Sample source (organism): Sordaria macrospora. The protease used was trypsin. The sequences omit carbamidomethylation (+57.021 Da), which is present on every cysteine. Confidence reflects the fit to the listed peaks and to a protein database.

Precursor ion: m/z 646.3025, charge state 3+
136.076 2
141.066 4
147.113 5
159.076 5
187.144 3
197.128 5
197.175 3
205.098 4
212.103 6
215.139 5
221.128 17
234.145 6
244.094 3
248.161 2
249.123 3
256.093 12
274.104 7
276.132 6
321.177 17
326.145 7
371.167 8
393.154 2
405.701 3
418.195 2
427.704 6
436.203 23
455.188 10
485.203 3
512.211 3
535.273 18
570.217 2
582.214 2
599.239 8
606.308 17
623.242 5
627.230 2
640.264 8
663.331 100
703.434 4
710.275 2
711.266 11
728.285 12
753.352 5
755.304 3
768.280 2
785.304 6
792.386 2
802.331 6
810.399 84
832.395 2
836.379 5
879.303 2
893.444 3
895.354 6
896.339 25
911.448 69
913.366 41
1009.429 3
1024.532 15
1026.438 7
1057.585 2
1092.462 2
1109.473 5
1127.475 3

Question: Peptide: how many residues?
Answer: Length: 19 residues.

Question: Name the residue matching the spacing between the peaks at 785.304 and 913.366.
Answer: The gap comes to 128.062. The residue that fits is glutamine (Q), residue mass 128.059.

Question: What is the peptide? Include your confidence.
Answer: ASDPNNEGQITFGAVDSSK - 99%

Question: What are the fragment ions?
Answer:
m/z 663.331: y7
m/z 810.399: y8
m/z 911.448: y9
m/z 913.366: b9
m/z 896.339: b9-NH3
m/z 436.203: y4
m/z 535.273: y5
m/z 221.128: internal-TF-CO
m/z 321.177: y3
m/z 606.308: y6
m/z 1024.532: y10
m/z 728.285: b7
m/z 256.093: b3-H2O
m/z 711.266: b7-NH3
m/z 455.188: internal-PNNE
m/z 640.264: internal-PNNEGQ
m/z 599.239: b6
m/z 326.145: internal-PNN
m/z 274.104: b3
m/z 1026.438: b10
m/z 276.132: internal-FGA
m/z 234.145: y2
m/z 895.354: b9-H2O
m/z 785.304: b8
m/z 212.103: internal-PN
m/z 215.139: internal-IT
m/z 147.113: y1
m/z 159.076: b2
m/z 1109.473: b11-H2O
m/z 197.128: internal-IT-H2O
m/z 205.098: internal-FG
m/z 141.066: b2-H2O
m/z 893.444: y9-H2O
m/z 512.211: internal-PNNEG
m/z 1009.429: b10-NH3
m/z 244.094: internal-NE
m/z 485.203: b5
m/z 405.701: y8++
m/z 249.123: internal-TF
m/z 187.144: internal-IT-CO
m/z 710.275: b7-H2O
m/z 832.395: y16++
m/z 792.386: y8-H2O
m/z 582.214: b6-NH3
m/z 768.280: b8-NH3
m/z 418.195: y4-H2O

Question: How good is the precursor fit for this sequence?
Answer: Theoretical m/z = 646.3009, thus error = +2.4 ppm.

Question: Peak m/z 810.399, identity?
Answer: The ion y8 gives the peak at m/z 810.399; it corresponds to the last 8 residues (FGAVDSSK), charge 1+.